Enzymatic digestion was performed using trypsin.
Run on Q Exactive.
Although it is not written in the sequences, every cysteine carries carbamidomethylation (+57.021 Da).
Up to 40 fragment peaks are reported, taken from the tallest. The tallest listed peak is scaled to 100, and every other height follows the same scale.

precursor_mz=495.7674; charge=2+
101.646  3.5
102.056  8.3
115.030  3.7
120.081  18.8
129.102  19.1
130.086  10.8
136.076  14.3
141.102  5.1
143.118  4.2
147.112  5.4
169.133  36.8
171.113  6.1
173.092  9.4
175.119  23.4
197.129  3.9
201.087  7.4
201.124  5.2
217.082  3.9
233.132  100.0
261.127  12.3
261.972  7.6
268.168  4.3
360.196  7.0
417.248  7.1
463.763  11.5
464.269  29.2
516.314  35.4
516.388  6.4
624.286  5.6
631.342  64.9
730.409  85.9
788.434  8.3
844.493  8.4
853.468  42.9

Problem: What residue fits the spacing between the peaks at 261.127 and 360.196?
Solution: gap=99.069; residue=valine (V); residue mass=99.068

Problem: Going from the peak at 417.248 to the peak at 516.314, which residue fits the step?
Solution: They sit 99.066 apart, and that matches valine (V) (residue mass 99.068).

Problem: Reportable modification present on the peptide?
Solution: Yes (oxidation on M1).

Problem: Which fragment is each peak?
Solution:
y1 +R 175.119
y3 +LE 417.248
y4 +V 516.314
y5 +D 631.342
y6 +V 730.409
b2 +M(+15.99)I 261.127
b3 +V 360.196
b2-CH4SO 197.129
a2 233.132
immonium E 102.056

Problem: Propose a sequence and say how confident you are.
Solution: M(+15.99)IVDVLER (very high, 99%)

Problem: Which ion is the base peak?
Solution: Peak m/z 233.132 -> a2: the first 2 residues (MI), charge 1+, minus CO.

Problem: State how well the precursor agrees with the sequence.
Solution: Expected m/z 495.7681; deviation -1.3 ppm.